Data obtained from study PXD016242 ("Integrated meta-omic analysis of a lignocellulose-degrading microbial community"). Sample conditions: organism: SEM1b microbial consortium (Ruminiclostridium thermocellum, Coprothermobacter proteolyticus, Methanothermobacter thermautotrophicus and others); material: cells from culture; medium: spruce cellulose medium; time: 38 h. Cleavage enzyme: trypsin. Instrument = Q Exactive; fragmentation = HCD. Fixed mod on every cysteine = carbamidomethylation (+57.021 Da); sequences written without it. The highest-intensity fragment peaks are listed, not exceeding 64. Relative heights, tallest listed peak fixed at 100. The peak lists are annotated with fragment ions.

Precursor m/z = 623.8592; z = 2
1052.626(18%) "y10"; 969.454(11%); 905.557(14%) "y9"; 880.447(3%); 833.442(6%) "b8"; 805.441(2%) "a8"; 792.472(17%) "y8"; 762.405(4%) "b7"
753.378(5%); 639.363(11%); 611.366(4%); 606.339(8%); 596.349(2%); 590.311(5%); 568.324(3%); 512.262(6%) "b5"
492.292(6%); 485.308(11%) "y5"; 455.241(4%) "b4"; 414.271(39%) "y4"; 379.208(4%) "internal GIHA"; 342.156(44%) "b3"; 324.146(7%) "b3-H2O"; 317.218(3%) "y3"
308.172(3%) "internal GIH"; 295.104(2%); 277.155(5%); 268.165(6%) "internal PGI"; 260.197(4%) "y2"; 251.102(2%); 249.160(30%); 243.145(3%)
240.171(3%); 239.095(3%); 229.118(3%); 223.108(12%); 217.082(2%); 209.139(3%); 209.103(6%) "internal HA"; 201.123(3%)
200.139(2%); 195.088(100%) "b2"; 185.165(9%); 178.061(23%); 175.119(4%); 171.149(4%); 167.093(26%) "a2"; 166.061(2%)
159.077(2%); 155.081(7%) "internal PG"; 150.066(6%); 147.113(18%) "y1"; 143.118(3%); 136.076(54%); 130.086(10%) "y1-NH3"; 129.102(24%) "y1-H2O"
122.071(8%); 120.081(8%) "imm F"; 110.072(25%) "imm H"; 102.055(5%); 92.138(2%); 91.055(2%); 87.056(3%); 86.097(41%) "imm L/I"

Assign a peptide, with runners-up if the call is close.
1. GHFLGIHAPGIK [99%]

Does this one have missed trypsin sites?
No, none.

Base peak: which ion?
The peak at m/z 195.088 comes from b2, that is, the first 2 residues (GH), charge 1+.

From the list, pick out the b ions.
b2, b3, b4, b5, b7 and b8.